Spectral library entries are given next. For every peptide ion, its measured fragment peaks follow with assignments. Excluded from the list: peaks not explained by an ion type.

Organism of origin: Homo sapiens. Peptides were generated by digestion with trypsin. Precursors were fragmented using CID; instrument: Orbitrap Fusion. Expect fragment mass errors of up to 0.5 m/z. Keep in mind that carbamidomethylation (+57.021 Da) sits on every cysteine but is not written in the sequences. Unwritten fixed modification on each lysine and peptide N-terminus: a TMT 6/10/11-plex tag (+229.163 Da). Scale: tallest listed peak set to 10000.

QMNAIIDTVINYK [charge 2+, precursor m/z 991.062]
mass 376.15; ab 3077; id y1
mass 539.33; ab 3760; id y2
mass 603.31; ab 3809; id b3
mass 653.35; ab 3119; id y3
mass 674.24; ab 5107; id b4
mass 766.35; ab 3391; id y4
mass 787.34; ab 6684; id b5
mass 900.47; ab 3105; id b6
mass 966.43; ab 10000; id y6
mass 967.56; ab 3928; id y6 13C
mass 982.78; ab 7223; id precursor-NH3^2
mass 1015.45; ab 8898; id b7
mass 1016.57; ab 6898; id b7 13C
mass 1081.60; ab 4693; id y7
mass 1116.62; ab 4030; id b8
mass 1194.71; ab 6079; id y8
mass 1197.61; ab 3814; id b9-H2O
Confidence: near certain

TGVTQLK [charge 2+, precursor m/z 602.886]
mass 331.12; ab 1531; id b1
mass 358.14; ab 1738; id y1-H2O
mass 376.23; ab 4995; id y1
mass 388.23; ab 2236; id b2
mass 487.11; ab 2131; id b3
mass 489.46; ab 2979; id y2
mass 588.17; ab 2688; id b4
mass 593.87; ab 10000; id precursor-H2O^2
mass 718.33; ab 3220; id y4
mass 719.40; ab 1324; id y4 13C
mass 817.42; ab 1376; id y5
mass 829.39; ab 4019; id b6
mass 874.42; ab 3250; id y6
Confidence: very likely

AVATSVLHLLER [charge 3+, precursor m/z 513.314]
mass 334.40; ab 5767; id y5^2
mass 390.91; ab 3235; id y6^2
mass 417.19; ab 3618; id y3
mass 471.29; ab 1322; id b3
mass 504.88; ab 10000; id b8^2
mass 507.62; ab 4036; id precursor-H2O^3
mass 530.26; ab 5142; id y4
mass 561.65; ab 3340; id b9^2
mass 572.32; ab 623; id b4
mass 618.20; ab 3416; id b10^2
mass 641.40; ab 2861; id b5-H2O
mass 642.41; ab 1445; id b5-H2O 13C
mass 659.43; ab 2314; id b5
mass 660.39; ab 1182; id b5 13C
mass 667.35; ab 7266; id y5
mass 682.82; ab 3545; id b11^2
mass 758.36; ab 1708; id b6
mass 780.29; ab 1224; id y6
mass 871.52; ab 2378; id b7
Confidence: near certain

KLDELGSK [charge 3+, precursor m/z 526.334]
mass 294.15; ab 292; id b1^2
mass 350.70; ab 361; id b2^2
mass 376.08; ab 251; id y1
mass 408.30; ab 10000; id b3^2
mass 463.23; ab 297; id y2
mass 472.76; ab 3098; id b4^2
mass 520.32; ab 2683; id y3
mass 521.29; ab 127; id y3 13C
mass 557.77; ab 879; id b6^2
mass 587.33; ab 266; id b1
mass 601.35; ab 287; id b7^2
mass 633.35; ab 1090; id y4
mass 634.32; ab 193; id y4 13C
mass 744.42; ab 546; id y5-H2O
mass 745.39; ab 148; id y5-H2O 13C
mass 762.36; ab 2715; id y5
mass 763.29; ab 733; id y5 13C
Confidence: near certain

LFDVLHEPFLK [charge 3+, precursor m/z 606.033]
mass 343.34; ab 270; id b1
mass 367.32; ab 1021; id y4^2
mass 376.15; ab 1512; id y1
mass 477.66; ab 1287; id b6^2
mass 489.34; ab 835; id y2
mass 500.26; ab 1126; id y6^2
mass 542.51; ab 10000; id b7^2
mass 588.26; ab 1465; id b3-NH3
mass 589.21; ab 489; id b3-NH3 13C
mass 597.51; ab 2272; id y8-H2O^2
mass 600.37; ab 1210; id precursor-H2O^3
mass 704.40; ab 610; id b4
mass 733.45; ab 5068; id y4
mass 817.36; ab 1299; id b5
mass 862.45; ab 322; id y5
Confidence: near certain